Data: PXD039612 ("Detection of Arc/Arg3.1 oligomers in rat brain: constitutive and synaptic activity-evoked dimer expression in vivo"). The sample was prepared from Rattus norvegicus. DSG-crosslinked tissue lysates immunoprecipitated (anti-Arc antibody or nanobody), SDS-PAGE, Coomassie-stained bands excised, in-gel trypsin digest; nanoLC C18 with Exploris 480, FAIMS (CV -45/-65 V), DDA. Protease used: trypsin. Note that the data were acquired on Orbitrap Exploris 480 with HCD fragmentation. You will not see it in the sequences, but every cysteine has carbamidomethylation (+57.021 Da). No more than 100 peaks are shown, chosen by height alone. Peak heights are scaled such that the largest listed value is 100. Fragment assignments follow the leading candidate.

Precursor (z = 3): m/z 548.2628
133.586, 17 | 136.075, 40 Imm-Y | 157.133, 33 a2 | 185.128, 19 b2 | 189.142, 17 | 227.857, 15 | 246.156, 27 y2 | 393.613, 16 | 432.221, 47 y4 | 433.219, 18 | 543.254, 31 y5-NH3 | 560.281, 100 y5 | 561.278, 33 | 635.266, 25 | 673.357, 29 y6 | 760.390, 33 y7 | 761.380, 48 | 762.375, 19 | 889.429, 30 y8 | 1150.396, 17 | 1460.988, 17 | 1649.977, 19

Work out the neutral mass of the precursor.
It comes to 1641.767 Da, via (m/z − 1.00728) × 3.

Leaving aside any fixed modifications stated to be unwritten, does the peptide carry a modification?
Yes. Modification list: oxidation on M7.

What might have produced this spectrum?
  ALYSTAM[+15.9949]ESIQGEAR [high]

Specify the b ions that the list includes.
b2.